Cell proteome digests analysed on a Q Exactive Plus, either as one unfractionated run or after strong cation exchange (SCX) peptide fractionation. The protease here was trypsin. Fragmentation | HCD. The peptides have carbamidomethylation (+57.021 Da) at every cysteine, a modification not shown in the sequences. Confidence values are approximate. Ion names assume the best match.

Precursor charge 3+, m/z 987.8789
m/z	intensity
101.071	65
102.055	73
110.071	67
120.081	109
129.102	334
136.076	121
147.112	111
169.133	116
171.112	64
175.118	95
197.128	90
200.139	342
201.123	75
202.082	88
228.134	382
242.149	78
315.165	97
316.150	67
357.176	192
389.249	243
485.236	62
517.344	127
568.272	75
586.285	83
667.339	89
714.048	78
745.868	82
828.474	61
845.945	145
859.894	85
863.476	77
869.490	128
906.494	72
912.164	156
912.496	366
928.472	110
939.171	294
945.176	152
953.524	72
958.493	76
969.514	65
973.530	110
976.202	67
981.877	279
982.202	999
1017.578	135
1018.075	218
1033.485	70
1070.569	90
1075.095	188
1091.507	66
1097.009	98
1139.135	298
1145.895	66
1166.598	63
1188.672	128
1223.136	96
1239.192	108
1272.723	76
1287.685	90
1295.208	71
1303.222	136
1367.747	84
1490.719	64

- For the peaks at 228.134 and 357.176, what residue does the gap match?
  The gap is 129.042, which matches glutamate (E), residue mass 129.043.

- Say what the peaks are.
  y1 +K	147.112
y4 +GGK	389.249
y5 +K	517.344
y15^2	828.474
y18^2 +LQH	1017.578
y19^2 +D	1075.095
y20^2 +K	1139.135
y21^2 +V	1188.672
y22^2 +T	1239.192
y23^2 +Q	1303.222
y24^2 +E	1367.747
y24^3	912.164
b2 +NL	228.134
b3 +E	357.176
b4 +Q	485.236
b5 +T	586.285
b8 +VKD	928.472
b14^2	845.945
b20^2	1166.598
b21^2 +L	1223.136
y1-18	129.102
b5-18	568.272
b6-18	667.339
a2	200.139
prec-18^3	981.877
prec-17^3	982.202
internal-TV	201.123
internal-LQ	242.149
Imm-Q	101.071
Imm-E	102.055
Imm-H	110.071
y24^3 13C	912.496
y18^2 13C	1018.075

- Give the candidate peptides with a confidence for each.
  - NLEQTVKDLQHRLDEAEQLALKGGKK	high, 99%